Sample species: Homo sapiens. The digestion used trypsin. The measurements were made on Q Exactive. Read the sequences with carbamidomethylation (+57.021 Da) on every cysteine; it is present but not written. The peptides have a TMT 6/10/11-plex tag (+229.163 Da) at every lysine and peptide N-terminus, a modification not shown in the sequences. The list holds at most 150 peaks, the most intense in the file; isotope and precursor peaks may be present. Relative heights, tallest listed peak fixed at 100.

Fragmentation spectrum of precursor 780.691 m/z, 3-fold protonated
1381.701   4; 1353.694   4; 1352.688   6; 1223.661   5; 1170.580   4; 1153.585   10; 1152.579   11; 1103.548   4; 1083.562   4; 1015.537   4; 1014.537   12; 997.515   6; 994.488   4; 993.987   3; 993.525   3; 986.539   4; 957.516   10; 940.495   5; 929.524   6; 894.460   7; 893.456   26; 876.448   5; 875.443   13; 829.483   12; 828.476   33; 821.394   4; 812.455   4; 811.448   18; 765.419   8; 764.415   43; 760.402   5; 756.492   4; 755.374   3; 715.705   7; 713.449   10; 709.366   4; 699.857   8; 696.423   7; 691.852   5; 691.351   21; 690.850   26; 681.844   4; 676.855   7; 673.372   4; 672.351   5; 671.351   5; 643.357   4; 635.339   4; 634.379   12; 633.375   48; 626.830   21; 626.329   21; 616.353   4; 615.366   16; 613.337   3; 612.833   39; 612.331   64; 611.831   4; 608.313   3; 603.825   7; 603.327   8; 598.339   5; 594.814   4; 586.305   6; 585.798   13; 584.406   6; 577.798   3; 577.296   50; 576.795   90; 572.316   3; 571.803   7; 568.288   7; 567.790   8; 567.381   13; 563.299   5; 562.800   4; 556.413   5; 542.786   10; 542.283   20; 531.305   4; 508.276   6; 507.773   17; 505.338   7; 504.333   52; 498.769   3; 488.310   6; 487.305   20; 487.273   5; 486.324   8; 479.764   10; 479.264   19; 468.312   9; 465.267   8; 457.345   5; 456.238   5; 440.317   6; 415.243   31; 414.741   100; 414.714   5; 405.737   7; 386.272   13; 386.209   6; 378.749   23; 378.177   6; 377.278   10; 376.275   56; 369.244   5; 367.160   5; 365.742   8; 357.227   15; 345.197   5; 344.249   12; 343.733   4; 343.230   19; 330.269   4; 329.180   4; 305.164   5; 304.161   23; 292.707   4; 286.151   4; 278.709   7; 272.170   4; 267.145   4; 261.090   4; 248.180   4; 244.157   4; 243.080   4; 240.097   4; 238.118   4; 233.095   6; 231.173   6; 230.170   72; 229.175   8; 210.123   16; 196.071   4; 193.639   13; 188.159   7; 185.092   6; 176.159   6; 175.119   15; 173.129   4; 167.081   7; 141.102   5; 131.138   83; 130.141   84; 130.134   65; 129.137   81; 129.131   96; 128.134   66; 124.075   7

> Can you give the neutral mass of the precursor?
2339.051 Da, i.e. (m/z − 1.00728) × 3.

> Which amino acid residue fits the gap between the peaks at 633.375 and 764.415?
Taking the difference yields 131.040, in agreement with methionine (M), residue mass 131.040.

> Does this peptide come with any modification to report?
Yes, it has phosphorylation on S8 and phosphorylation on S9.

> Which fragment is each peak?
y_1 +K at 376.275; y_2 +Q at 504.333; y_3 +E at 633.375; y_4 +M at 764.415; y_5 +E at 893.456; b_1 +R at 386.272; b_1 2+ at 193.639; b_3 +VV at 584.406; b_3 2+ at 292.707; b_4 +E at 713.449; b_4 2+ at 357.227; b_5 +D at 828.476; b_5 2+ at 414.741; b_6 +E at 957.516; b_6 2+ at 479.264; b_7 +G at 1014.537; b_7 2+ at 507.773; y_2-H2O at 486.324; y_2-NH3 at 487.305; y_2-NH3 2+ at 244.157; y_3-H2O at 615.366; y_3-NH3 at 616.353; y_5-H2O at 875.443; b_2-NH3 at 468.312; b_3-NH3 at 567.381; b_4-NH3 at 696.423; b_5-NH3 at 811.448; b_5-H2O 2+ at 405.737; b_6-NH3 at 940.495; b_7-NH3 at 997.515; b_7-H2O 2+ at 498.769; b_8-H3PO4 at 1083.562; b_8-H3PO4 2+ at 542.283; a_2 at 457.345; a_3 at 556.413; a_6 at 929.524; a_7 at 986.539; internal EM-CO at 233.095; internal EM-H2O at 243.080; internal EM at 261.090; cleaved tag at 230.170; reporter at 128.134; reporter at 129.131; reporter at 129.137; reporter at 130.134; reporter at 130.141; reporter at 131.138; cleaved tag iso1 at 231.173; y_1 iso1 at 377.278; b_5 2+ iso1 at 415.243; b_6 2+ iso1 at 479.764; y_2-NH3 iso1 at 488.310; y_2 iso1 at 505.338; b_7 2+ iso1 at 508.276; b_8-H3PO4 2+ iso1 at 542.786; y_3 iso1 at 634.379; y_4 iso1 at 765.419; b_5-NH3 iso1 at 812.455; b_5 iso1 at 829.483; y_5-H2O iso1 at 876.448; y_5 iso1 at 894.460; b_7 iso1 at 1015.537

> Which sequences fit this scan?
RVVEDEGS[Phospho]S[Phospho]VEMEQK [99%]

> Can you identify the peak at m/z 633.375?
The ion observed at m/z 633.375 is y_3. It represents the last 3 residues (EQK), charge 1+.

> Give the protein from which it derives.
Coiled-coil domain-containing protein 82 (CCDC82, Q8N4S0), residues 212 to 226.

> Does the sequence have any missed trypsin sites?
The number of missed sites is 1: after R1.

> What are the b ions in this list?
b1, b3, b4, b5, b6 and b7.